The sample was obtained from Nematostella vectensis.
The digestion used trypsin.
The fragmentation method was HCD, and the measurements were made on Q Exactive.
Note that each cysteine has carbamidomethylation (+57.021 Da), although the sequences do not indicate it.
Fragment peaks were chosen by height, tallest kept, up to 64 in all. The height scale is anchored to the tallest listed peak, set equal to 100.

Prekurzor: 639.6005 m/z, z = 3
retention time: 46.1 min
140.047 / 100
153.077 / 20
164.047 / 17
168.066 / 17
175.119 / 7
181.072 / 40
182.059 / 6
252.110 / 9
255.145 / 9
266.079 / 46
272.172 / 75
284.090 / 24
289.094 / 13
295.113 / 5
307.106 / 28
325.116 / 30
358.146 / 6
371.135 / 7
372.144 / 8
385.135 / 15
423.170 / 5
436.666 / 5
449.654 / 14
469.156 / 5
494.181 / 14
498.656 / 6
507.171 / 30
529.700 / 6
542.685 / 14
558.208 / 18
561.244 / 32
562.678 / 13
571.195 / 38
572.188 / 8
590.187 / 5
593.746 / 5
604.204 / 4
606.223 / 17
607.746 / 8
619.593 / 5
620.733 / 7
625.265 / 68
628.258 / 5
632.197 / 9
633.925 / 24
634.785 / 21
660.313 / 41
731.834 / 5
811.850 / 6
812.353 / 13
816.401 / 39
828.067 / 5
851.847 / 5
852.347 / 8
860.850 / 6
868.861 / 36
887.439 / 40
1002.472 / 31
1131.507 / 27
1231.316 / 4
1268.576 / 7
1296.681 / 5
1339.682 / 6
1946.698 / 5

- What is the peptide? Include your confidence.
  [Carbamyl]-HNCGHHEDAGVVCEPR, probability 0.85

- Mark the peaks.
  153.08 → a_1
175.12 → y_1
181.07 → b_1
255.15 → y_2-NH3
272.17 → y_2
295.11 → b_2
325.12 → b_5(2+)
385.14 → b_6-NH3(2+)
449.65 → b_7-NH3(2+)
507.17 → b_8-NH3(2+)
542.69 → b_9-NH3(2+)
561.24 → y_4
571.20 → b_10-NH3(2+)
620.73 → b_11-NH3(2+)
632.20 → b_5-NH3
633.93 → parent-NH3(3+)
634.79 → y_11(2+)
660.31 → y_5
731.83 → y_13(2+)
811.85 → y_14(2+)
816.40 → y_7
868.86 → y_15(2+)
887.44 → y_8
1002.47 → y_9
1131.51 → y_10
1268.58 → y_11

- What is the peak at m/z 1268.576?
  For m/z 1268.576, the assignment is y_11: the last 11 residues (HEDAGVVCEPR), charge 1+.